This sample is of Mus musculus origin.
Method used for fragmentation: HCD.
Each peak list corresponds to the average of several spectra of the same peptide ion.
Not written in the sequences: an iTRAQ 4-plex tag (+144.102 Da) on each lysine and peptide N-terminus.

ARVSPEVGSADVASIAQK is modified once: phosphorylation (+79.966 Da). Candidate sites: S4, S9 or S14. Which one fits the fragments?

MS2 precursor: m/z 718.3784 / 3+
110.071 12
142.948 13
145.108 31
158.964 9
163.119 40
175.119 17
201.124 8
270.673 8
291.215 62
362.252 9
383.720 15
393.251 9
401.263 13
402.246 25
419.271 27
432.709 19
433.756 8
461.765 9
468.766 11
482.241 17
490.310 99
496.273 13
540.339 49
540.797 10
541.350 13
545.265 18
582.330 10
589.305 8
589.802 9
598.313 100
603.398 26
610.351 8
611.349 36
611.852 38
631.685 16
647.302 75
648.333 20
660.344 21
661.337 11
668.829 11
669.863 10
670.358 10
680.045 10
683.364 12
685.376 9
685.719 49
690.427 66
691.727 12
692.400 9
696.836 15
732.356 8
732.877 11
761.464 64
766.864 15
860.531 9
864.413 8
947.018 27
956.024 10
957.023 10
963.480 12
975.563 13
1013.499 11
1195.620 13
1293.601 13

With the modification at S4, the peptide reads ARVS[Phospho]PEVGSADVASIAQK. A fit to b(6)++ at 432.709, b(7)++ at 482.241 and b(7) at 963.480 is obtained with S4 and not with S9. S4, not S14, is consistent with b(11)++ at 647.302, y(5) at 690.427 and y(6) at 761.464.

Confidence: 0.99
Peak labels: {"intact tag": 145.108, "int SI": 201.124, "b(4)-H3PO4++": 270.673, "y(1)": 291.215, "b(6)-H3PO4++": 383.720, "y(2)-H2O": 401.263, "y(2)-NH3": 402.246, "y(2)": 419.271, "b(6)++": 432.709, "b(8)-H3PO4++": 461.765, "b(7)++": 482.241, "y(3)": 490.310, "b(4)-H3PO4": 540.339, "b(10)-H3PO4++": 540.797, "b(4)-H3PO4 isotope": 541.350, "b(9)-H2O++": 545.265, "b(11)-H3PO4++": 598.313, "y(4)": 603.398, "b(11)++": 647.302, "b(13)-H3PO4++": 683.364, "parent-H3PO4+++": 685.719, "y(5)": 690.427, "b(12)++": 696.836, "b(13)++": 732.356, "y(6)": 761.464, "b(14)-H2O++": 766.864, "y(7)": 860.531, "b(6)": 864.413, "b(7)": 963.480, "y(8)": 975.563, "b(11)-H3PO4": 1195.620, "b(11)": 1293.601}